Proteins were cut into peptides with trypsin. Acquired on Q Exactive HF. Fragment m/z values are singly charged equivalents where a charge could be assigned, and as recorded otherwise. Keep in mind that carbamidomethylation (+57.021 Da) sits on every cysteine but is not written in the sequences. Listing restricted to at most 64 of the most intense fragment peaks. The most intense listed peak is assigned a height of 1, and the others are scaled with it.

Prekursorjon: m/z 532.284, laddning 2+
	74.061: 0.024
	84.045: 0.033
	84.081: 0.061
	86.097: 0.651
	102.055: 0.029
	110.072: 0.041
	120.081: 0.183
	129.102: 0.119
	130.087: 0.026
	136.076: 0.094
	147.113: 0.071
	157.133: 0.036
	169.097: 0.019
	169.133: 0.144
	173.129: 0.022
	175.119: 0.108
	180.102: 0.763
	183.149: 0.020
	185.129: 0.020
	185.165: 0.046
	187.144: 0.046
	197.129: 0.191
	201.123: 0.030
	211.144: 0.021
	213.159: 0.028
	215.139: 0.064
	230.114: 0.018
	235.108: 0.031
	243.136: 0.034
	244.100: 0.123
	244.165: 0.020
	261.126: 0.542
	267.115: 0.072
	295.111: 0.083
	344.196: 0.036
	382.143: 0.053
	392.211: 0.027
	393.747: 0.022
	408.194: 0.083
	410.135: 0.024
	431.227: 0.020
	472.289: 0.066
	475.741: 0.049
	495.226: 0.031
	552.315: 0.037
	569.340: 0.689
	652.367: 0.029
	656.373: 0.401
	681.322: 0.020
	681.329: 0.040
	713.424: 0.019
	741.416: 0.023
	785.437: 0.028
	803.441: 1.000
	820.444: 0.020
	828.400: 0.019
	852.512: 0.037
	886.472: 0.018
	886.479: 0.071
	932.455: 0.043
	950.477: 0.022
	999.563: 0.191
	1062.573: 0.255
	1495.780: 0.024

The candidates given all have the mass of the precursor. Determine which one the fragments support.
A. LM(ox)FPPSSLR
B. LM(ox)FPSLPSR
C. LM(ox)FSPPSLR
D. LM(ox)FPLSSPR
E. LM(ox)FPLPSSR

Select C (LM(ox)FSPPSLR).

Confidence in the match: high
Ions assigned: 175.119 y1 +R, 472.289 y4 +PSL, 569.340 y5 +P, 656.373 y6 +S, 803.441 y7 +F, 950.477 y8 +M(ox), 475.741 y8^2, 261.126 b2 +LM(ox), 408.194 b3 +F, 495.226 b4 +S, 552.315 y5-NH3, 785.437 y7-H2O, 886.479 y8-CH4SO, 197.129 b2-CH4SO, 344.196 b3-CH4SO, 431.227 b4-CH4SO, 173.129 int SL-CO, 201.123 int SL, 235.108 int FS, 267.115 int M(ox)F-CO, 295.111 int M(ox)F, 382.143 int M(ox)FS, 86.097 imm. L/I, 120.081 imm. F